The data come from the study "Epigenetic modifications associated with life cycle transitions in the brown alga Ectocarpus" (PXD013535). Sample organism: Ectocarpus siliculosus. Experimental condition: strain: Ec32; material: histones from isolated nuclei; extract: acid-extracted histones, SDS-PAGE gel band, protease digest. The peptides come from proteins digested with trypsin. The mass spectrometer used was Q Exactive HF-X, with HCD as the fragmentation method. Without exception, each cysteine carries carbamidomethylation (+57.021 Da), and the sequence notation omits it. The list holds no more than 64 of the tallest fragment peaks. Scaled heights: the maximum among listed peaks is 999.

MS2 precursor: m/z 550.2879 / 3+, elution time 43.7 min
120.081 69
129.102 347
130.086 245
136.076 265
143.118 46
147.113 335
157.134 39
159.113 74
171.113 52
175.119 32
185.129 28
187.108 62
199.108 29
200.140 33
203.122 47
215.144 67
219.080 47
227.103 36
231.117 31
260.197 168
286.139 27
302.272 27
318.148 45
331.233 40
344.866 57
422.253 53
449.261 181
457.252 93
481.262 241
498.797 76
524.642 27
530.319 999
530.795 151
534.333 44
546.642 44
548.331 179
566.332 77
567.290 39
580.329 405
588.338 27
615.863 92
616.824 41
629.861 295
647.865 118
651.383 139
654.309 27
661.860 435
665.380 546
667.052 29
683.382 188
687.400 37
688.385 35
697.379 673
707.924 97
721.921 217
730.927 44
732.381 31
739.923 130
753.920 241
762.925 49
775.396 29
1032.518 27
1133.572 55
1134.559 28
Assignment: VSMVVTEEEEKLQK
Assignment confidence: 0.90
Molecular formula: C70H121N17O26S
Monoisotopic mass: 1647.8389 Da
Bonds covered: 7 of 13
Taxon: Ectocarpus siliculosus
Neutral mass: 1647.842 Da
Order not shown by the fragments: E7-Q13
Marked peaks:
120.081 69 none
129.102 347 y1-H2O+
130.086 245 y1-NH3+
136.076 265 none
143.118 46 none
147.113 335 y1+
157.134 39 none
159.113 74 a2+
171.113 52 none
175.119 32 none
185.129 28 none
187.108 62 b2+
199.108 29 none
200.140 33 none
203.122 47 none
215.144 67 none
219.080 47 none
227.103 36 none
231.117 31 none
260.197 168 none
286.139 27 none
302.272 27 none
318.148 45 b3+
331.233 40 none
344.866 57 none
422.253 53 none
449.261 181 none
457.252 93 none
481.262 241 none
498.797 76 none
524.642 27 none
530.319 999 none
530.795 151 none
534.333 44 none
546.642 44 none
548.331 179 none
566.332 77 none
567.290 39 y9++
580.329 405 none
588.338 27 none
615.863 92 none
616.824 41 y10++
629.861 295 none
647.865 118 none
651.383 139 none
654.309 27 none
661.860 435 none
665.380 546 none
667.052 29 none
683.382 188 none
687.400 37 none
688.385 35 none
697.379 673 none
707.924 97 none
721.921 217 none
730.927 44 none
732.381 31 none
739.923 130 none
753.920 241 none
762.925 49 none
775.396 29 y13++
1032.518 27 y8+
1133.572 55 y9+
1134.559 28 none